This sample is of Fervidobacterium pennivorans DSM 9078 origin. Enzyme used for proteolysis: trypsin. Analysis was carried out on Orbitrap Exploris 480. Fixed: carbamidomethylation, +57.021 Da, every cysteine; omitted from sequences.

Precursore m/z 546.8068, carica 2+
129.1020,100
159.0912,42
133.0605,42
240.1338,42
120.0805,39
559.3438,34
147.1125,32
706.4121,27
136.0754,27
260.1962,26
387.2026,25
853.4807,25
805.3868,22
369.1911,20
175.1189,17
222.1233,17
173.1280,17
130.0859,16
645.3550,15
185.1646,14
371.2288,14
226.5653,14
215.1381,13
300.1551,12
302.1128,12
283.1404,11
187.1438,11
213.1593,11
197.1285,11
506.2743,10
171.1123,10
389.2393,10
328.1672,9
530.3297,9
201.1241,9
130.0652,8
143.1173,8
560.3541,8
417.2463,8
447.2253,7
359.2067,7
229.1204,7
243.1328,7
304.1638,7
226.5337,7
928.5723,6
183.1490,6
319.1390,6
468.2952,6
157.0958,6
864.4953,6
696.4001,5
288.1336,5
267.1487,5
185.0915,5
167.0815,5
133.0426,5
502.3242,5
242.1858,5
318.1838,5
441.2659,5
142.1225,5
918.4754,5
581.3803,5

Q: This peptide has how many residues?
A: Its length is 9 residues.

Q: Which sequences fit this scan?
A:
1. (pyro)-QKFFGIELK (near certain)

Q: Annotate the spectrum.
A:
  120.08 imm. F
  129.10 y1-H2O
  130.09 y1-NH3
  147.11 y1
  222.12 b2-H2O
  240.13 b2
  242.19 y2-H2O
  260.20 y2
  300.16 int. GIE
  359.21 a3
  369.19 b3-H2O
  371.23 y3-H2O
  387.20 b3
  389.24 y3
  447.23 int. FGIE
  502.32 y4
  559.34 y5
  706.41 y6
  853.48 y7